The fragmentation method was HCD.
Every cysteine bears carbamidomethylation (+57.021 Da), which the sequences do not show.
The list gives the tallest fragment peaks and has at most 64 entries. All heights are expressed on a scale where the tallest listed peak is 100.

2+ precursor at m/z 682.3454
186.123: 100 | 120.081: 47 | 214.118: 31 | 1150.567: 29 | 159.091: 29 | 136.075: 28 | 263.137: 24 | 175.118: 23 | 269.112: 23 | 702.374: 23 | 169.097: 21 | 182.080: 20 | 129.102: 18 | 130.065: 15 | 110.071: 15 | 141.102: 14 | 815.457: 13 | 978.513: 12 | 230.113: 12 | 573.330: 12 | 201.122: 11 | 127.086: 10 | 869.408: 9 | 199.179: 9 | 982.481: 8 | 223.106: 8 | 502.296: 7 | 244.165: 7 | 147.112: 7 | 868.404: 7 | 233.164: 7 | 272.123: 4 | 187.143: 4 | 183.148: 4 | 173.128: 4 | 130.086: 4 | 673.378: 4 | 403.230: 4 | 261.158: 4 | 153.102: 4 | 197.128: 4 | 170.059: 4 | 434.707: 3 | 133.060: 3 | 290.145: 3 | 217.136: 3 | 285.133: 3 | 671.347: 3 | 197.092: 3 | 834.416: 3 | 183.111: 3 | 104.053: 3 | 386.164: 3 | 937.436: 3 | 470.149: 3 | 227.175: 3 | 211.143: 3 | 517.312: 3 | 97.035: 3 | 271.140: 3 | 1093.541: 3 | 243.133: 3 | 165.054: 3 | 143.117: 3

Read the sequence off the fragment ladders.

The precursor has m/z 682.3454 and charge 2+, which gives a neutral mass of 1362.676 Da.

y series, read from the C-terminus, starting from water plus a proton (19.018):
y1 175.118: +156.100 = R
y2 290.145: +115.027 = D
y3 403.230: +113.085 = L/I
y4 502.296: +99.066 = V
y5 573.330: +71.034 = A
y6 702.374: +129.044 = tentatively E
y7 815.457: +113.083 = L/I
y8 978.513: +163.056 = Y
y9 1093.541: +115.028 = D
y10 1150.567: +57.026 = G
MH+ - last y ion: 213.12 = a mass that would fit G + R, or N + V

Reading from the N-terminal end, the b series starts at a proton (1.007):
b2 214.118: +213.111 = a mass that would fit G + R, or N + V
b3 271.140: +57.022 = G
b4 386.164: +115.024 = D

From these steps alone: {213.111}GDYL{129.044}AVLDR. Any L could be I.

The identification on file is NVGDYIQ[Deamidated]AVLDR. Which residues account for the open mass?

NV accounts for the 213.111 gap (calc. 213.111).
Q[Deamidated] accounts for the 129.044 gap (calc. 129.043).
Peptide mass: 1362.678 Da (calculated).

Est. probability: 99%
Assigned peaks: 136.08 [immonium Y], 175.12 [y(1)], 186.12 [a(2)], 197.09 [b(2)-17], 214.12 [b(2)], 243.13 [int(IQ[Deamidated])], 271.14 [b(3)], 272.12 [int(VGD)], 290.15 [y(2)], 386.16 [b(4)], 403.23 [y(3)], 502.30 [y(4)], 573.33 [y(5)], 702.37 [y(6)], 815.46 [y(7)], 978.51 [y(8)], 1093.54 [y(9)], 1150.57 [y(10)]